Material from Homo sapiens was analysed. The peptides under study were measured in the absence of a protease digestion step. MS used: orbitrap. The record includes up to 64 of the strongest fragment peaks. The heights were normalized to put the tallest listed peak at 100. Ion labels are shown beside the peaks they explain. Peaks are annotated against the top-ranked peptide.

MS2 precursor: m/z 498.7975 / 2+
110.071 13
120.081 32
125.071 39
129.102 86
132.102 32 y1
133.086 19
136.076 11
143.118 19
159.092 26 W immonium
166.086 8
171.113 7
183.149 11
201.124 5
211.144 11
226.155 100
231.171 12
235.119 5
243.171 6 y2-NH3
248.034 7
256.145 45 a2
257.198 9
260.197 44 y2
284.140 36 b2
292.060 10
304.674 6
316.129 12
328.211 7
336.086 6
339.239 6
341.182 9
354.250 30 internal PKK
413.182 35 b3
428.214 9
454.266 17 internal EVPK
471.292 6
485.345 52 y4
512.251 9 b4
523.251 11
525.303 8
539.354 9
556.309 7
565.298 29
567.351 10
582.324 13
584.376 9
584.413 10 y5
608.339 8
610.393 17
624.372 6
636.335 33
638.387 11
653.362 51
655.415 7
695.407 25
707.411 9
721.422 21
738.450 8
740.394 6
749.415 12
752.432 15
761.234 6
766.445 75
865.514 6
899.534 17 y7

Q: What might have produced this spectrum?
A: PWEVPKKL
Match probability: 99%
Also possible: none

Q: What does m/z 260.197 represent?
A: That peak, m/z 260.197, is y2: the last 2 residues (KL), charge 1+.